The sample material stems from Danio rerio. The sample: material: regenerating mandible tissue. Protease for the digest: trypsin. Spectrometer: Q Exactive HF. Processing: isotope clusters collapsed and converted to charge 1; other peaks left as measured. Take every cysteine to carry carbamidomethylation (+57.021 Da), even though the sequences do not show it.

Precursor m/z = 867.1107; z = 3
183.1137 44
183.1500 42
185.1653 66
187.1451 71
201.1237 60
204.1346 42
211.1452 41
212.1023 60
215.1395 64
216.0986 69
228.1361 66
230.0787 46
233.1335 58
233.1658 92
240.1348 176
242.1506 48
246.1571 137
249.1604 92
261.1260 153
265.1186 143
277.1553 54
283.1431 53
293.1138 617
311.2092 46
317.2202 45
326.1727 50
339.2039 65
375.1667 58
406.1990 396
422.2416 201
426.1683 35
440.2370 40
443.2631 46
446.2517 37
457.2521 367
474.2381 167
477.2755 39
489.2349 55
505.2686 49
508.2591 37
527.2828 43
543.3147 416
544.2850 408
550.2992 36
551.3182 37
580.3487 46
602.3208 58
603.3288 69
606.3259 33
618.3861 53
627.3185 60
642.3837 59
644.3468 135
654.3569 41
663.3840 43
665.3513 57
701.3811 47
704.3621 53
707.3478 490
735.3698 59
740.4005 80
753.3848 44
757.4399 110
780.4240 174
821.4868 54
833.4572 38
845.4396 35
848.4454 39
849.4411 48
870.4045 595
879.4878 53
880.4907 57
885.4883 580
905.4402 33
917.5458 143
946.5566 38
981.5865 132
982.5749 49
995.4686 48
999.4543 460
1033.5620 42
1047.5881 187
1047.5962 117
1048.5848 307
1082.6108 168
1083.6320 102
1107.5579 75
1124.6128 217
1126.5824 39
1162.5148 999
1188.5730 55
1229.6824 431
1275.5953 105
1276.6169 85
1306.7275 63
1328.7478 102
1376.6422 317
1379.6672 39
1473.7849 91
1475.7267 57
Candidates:
1) M[Oxidation]LNVGLLQPAAVTIYEYYSPNAR	99%
Explained intensity: 61% | Bonds covered: 16 of 22 | Protein: Complement C3a.1 precursor (c3a.1, A0A8M1P7C1) | Residues: 1448-1470 | Taxon: Danio rerio | Measured neutral mass: 2598.310 Da | Residues whose order the peaks leave open: M1-L2, G5-L6, P9-A11, P20-N21, A22-R23
Fragment assignments: 246.1571 y2 | 457.2521 y4 | 544.2850 y5 | 707.3478 y6 | 870.4045 y7 | 999.4543 y8 | 1162.5148 y9 | 1275.5953 y10 | 1376.6422 y11 | 1475.7267 y12 | 261.1260 b2 | 375.1667 b3 | 474.2381 b4 | 644.3468 b6 | 757.4399 b7 | 885.4883 b8 | 1124.6128 b11 | 580.3487 b6-64 | 627.3185 b6-17 | 740.4005 b7-17 | 821.4868 b8-64 | 1306.7275 b13-18 | 233.1335 a2 | 183.1137 internal VT-18 | 187.1451 internal TI-28 | 201.1237 internal VT | 212.1023 internal PN | 215.1395 internal TI | 228.1361 internal LN | 240.1348 internal PAA | 242.1506 internal LQ | 249.1604 internal IY-28 | 265.1186 internal YE-28 | 277.1553 internal IY | 293.1138 internal YE | 339.2039 internal LQP | 406.1990 internal IYE